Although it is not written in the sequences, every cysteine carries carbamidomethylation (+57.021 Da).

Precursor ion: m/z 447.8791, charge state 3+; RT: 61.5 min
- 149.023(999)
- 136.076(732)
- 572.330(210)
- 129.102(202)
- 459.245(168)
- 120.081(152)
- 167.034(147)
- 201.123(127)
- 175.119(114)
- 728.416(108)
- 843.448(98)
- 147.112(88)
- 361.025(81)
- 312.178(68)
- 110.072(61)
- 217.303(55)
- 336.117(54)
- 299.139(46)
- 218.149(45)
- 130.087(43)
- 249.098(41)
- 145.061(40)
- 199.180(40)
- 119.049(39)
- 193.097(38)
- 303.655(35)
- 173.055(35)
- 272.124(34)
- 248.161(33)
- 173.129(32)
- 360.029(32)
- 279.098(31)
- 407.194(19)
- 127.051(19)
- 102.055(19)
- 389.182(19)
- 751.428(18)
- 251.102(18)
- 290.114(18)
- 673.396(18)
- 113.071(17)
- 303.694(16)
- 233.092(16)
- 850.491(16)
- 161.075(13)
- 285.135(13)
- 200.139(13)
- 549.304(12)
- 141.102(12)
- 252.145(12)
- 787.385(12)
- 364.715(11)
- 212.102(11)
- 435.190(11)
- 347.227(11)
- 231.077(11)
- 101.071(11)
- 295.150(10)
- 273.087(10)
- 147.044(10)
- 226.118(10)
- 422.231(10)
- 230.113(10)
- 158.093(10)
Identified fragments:
175.119  y1
312.178  y2
459.245  y3
572.330  y4
728.416  y6
364.715  y6++
843.448  y7
422.231  y7++
173.055  b2
336.117  b3
158.093  y1-NH3
295.150  y2-NH3
145.061  a2
251.102  internal YD-CO
272.124  internal DGV
279.098  internal YD
285.135  internal FH
435.190  internal YDGV
110.072  imm H
120.081  imm F
136.076  imm Y
Call: DGYYDGVIFHR
Estimated confidence: almost certain
Elemental formula: C62H84N16O18; Calculated mass: 1340.6149 Da; Explained intensity: 45%; Bond coverage: 8 of 10; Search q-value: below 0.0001; From protein: peptidylprolyl isomerase (IGS65_005480, A0AAX1JZU1); Protein positions: 317-327; Precursor neutral mass: 1340.615 Da; Residues whose order the peaks leave open: D1-G2, G6-V7

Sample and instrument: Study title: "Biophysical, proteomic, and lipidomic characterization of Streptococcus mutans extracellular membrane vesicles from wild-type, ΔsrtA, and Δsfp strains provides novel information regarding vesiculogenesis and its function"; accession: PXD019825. Sample organism: Streptococcus mutans serotype C. The sample: material: cytoplasmic membrane; medium: Terleckyj defined medium; genotype: wild type. Digestion of the proteins employed trypsin. Instrument used: Q Exactive HF.